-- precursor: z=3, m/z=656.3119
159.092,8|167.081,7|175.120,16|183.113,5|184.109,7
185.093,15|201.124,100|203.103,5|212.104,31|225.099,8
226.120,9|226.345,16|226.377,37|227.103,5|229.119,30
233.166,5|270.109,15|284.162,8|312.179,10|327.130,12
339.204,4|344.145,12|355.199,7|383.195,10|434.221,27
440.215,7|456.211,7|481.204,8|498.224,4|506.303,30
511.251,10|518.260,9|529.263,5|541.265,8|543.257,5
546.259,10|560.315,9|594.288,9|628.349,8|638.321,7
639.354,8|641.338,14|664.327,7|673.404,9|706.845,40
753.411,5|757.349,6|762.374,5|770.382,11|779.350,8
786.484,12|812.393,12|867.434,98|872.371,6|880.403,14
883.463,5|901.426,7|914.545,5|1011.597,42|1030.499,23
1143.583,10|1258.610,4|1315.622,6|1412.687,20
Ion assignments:
ion	m/z
y1	175.120
PN-CO internal	184.109
a2	201.124
PN internal	212.104
PE internal	227.103
b2	229.119
PGD internal	270.109
y2	312.179
DPN internal	327.130
b3	344.145
PGDL internal	383.195
y7²⁺	434.221
LDPN internal	440.215
PNPGD internal	481.204
PGDLY internal	546.259
PNPGDL internal	594.288
y5	641.338
y12²⁺	706.845
y6	770.382
y14²⁺	812.393
y7	867.434
y8	1030.499
y9	1143.583
y10	1258.610
y11	1315.622
y12	1412.687
Peptide: DLDPNPGDLYPESLEHR (confidence 99%)
Mods: none; Monoisotopic mass: 1965.9068 Da; Share of listed intensity explained: 59%; Backbone bonds with an ion: 12 of 16; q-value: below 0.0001; Source protein: Protein Shroom2 (SHROOM2, Q13796); Location: 701-717; Organism: Homo sapiens; Precursor neutral mass: 1965.914 Da; Order not shown by the fragments: D1-L2, P4-N5, S13-E15

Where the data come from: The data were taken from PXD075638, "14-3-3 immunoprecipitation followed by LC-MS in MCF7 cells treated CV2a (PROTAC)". Source organism: Homo sapiens. Conditions of this sample: strain: MCF7; material: cells; extract: pan-14-3-3 immunoprecipitation. The proteins had been digested by trypsin. Recorded with HCD fragmentation (instrument: Orbitrap Exploris 480).